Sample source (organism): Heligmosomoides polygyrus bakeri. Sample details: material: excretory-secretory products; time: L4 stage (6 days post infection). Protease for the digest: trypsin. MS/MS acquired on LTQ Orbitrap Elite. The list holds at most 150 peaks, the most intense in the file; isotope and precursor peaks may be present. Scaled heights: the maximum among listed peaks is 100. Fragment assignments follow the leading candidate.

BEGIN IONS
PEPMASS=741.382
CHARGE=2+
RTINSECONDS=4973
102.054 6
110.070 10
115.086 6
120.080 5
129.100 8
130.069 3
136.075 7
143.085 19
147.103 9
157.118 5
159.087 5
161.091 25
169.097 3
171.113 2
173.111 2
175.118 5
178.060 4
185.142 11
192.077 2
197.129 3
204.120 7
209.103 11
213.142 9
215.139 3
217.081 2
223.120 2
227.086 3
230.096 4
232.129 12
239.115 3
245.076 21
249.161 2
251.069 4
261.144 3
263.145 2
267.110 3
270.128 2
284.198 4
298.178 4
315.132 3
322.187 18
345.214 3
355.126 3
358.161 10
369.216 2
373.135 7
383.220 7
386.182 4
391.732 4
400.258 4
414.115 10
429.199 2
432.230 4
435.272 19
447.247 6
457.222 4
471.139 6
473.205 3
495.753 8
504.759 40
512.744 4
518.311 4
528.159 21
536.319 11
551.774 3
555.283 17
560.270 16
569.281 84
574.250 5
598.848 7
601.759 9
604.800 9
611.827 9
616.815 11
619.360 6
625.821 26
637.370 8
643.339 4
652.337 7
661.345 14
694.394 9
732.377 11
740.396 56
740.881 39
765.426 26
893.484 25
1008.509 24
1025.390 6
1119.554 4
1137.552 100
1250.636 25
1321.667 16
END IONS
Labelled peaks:
- immonium E, 102.054
- immonium H, 110.070
- y2, 161.091
- internal IT-H2O, 197.129
- b2, 209.103
- internal IT, 215.139
- internal DE-CO, 217.081
- y3, 232.129
- internal DE, 245.076
- internal AQD, 315.132
- b3, 322.187
- y4, 345.214
- internal QDE-H2O, 355.126
- internal DEL, 358.161
- internal QDE, 373.135
- b8++, 383.220
- internal DELA, 429.199
- b4, 435.272
- b9++, 447.247
- b10-H2O++, 495.753
- b10++, 504.759
- b5-H2O, 518.311
- b5, 536.319
- b11-H2O++, 560.270
- b11++, 569.281
- b12-H2O++, 616.815
- b6-H2O, 619.360
- b12++, 625.821
- b6, 637.370
- b13-H2O++, 652.337
- b13++, 661.345
- b7, 694.394
- p-H2O++, 732.377
- b8, 765.426
- b9, 893.484
- b10, 1008.509
- b11-H2O, 1119.554
- b11, 1137.552
- b12, 1250.636
- b13, 1321.667
Best candidate: AHLITTGAQDELAAA
Conf.: 99%
Other possibilities: none found
Modified residues: none | Calculated mass: 1480.7522 Da | Bonds covered: 12 of 14 | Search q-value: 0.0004 | Organism: Heligmosomoides polygyrus | Order not shown by the fragments: A1-H2